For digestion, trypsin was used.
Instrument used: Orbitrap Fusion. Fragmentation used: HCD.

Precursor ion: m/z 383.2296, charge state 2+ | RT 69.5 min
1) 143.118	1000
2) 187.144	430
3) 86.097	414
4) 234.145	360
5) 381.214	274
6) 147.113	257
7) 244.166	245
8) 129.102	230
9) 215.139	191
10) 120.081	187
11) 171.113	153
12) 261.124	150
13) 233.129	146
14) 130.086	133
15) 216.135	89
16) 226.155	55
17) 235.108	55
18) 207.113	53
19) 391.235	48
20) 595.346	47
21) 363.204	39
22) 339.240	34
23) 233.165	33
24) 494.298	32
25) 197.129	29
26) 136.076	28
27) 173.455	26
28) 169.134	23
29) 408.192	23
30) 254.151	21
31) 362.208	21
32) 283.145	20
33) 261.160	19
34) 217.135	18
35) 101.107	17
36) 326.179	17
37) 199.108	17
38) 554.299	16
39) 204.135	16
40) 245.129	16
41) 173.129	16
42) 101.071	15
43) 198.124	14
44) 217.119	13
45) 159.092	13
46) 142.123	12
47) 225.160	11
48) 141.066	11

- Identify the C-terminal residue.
  The residue is lysine (K).

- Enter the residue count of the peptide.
  Its length is 7 residues.

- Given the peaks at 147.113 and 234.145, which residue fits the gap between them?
  The two peaks differ by 87.032; this matches serine (S), residue mass 87.032.

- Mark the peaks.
  * 147.113 = y1 +K
* 234.145 = y2 +S
* 381.214 = y3 +F
* 494.298 = y4 +I
* 595.346 = y5 +T
* 171.113 = b2 +GI
* 129.102 = y1-H2O
* 130.086 = y1-NH3
* 216.135 = y2-H2O
* 217.119 = y2-NH3
* 363.204 = y3-H2O
* 254.151 = b3-H2O
* 143.118 = a2
* 244.166 = a3
* 187.144 = internal IT-CO
* 197.129 = internal IT-H2O
* 207.113 = internal FS-CO
* 215.139 = internal IT
* 233.165 = internal IF-CO
* 235.108 = internal FS
* 261.160 = internal IF
* 362.208 = internal TIF
* 86.097 = L/I immonium
* 101.107 = K immonium
* 120.081 = F immonium

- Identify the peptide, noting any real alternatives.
  GITIFSK [99%]